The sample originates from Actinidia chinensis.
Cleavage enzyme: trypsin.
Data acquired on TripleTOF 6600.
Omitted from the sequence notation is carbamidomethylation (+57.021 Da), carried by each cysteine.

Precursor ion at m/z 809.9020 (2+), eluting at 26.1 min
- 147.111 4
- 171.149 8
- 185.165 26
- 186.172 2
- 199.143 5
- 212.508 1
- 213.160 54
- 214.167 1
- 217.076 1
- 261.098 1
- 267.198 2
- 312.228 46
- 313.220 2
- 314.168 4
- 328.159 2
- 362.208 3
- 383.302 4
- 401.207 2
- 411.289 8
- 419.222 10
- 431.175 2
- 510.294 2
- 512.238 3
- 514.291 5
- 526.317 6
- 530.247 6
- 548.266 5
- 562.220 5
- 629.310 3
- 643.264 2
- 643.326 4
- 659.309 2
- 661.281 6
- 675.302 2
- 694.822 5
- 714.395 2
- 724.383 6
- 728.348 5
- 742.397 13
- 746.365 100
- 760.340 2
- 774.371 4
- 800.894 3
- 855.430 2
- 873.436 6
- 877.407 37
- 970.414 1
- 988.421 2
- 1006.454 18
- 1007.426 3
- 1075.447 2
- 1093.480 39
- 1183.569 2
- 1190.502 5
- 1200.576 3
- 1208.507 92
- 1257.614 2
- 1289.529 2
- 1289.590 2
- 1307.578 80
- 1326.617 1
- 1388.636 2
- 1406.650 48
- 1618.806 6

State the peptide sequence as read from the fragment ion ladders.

The precursor ion (m/z 809.9020, charge 2+) has a neutral mass of 1617.789 Da.

In the y series, reading runs from the C-terminus and begins at water plus a proton (19.018):
y1 147.111: +128.093 = K
y3 362.208: +215.097 = perhaps N + T, or Q + S (order unknown)
y4 419.222: +57.014 = G
y5 548.266: +129.044 = E
y7 746.365: +198.099 = perhaps P + T (order unknown)
y8 877.407: +131.042 = M
y9 1006.454: +129.047 = E
y10 1093.480: +87.026 = S
y11 1208.507: +115.027 = D
y12 1307.578: +99.071 = V
y13 1406.650: +99.072 = V
Last y ion to whole peptide (MH+): 212.15 = perhaps L/I + V (order unknown)

For the b series, read from the N-terminus and start from a proton (1.007):
b2 213.160: +212.153 = perhaps L/I + V (order unknown)
b3 312.228: +99.068 = V
b5 526.317: +214.089 = perhaps D + V (order unknown)
b7 742.397: +216.080 = perhaps D + T, or E + S (order unknown)
b8 873.436: +131.039 = M
b(n) 1200.576: +327.140 = an unread stretch
b(n) 1257.614: +57.038 = G
The gap from the last b ion to the whole peptide (MH+, less water) is 343.17, which corresponds to an unread stretch

What the steps support is {212.153}VVDSEM{198.099}EG{215.097}K; they leave the rest open.

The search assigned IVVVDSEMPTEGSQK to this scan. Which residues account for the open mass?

212.153: IV, 212.152 by calculation
198.099: PT, 198.100 by calculation
215.097: SQ, 215.091 by calculation
Whole peptide: calculated 1617.792 Da, measured 1617.789.

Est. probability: 99%
What each peak is:
147.111 → y1
362.208 → y3
419.222 → y4
548.266 → y5
746.365 → y7
877.407 → y8
1006.454 → y9
1093.480 → y10
1208.507 → y11
1307.578 → y12
1406.650 → y13
213.160 → b2
312.228 → b3
526.317 → b5
742.397 → b7
873.436 → b8
1200.576 → b11
1257.614 → b12
728.348 → y7-H2O
1190.502 → y11-H2O
1388.636 → y13-H2O
694.822 → y13-H2O++
724.383 → b7-H2O
855.430 → b8-H2O
1326.617 → b13-H2O
185.165 → a2
800.894 → p-H2O++
171.149 → internal VV-CO
199.143 → internal VV
314.168 → internal VVD
431.175 → internal VDSE